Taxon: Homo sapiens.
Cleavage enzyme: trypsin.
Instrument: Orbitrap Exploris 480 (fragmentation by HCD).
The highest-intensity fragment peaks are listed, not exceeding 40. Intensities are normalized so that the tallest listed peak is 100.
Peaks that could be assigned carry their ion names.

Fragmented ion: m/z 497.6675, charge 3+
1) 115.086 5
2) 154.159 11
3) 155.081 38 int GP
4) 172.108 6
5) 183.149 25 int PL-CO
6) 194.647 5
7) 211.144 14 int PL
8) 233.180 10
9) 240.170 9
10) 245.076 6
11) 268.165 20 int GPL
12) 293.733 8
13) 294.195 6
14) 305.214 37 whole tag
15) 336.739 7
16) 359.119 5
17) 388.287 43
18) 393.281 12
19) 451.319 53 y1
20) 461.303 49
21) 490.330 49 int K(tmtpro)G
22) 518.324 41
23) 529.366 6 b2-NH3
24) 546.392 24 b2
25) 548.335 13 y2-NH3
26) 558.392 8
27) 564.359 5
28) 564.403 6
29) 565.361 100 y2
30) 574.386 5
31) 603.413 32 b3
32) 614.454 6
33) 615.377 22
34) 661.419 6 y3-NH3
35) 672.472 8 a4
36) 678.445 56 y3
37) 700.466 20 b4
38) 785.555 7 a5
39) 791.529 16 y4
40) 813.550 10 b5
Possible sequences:
#1 LK(tmtpro)GPLLNK(tmtpro) (99%)
PTMs: a TMTpro tag on K2 and a TMTpro tag on K8
Molecular formula: C57[13C]14H125N13[15N]4O16
Precursor error: -2.3 ppm
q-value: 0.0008
Source protein: Complement C3 (C3, P01024)
Location: 1202-1209
Precursor neutral mass: 1489.981 Da
Order not fixed by the main ion series: L1-K2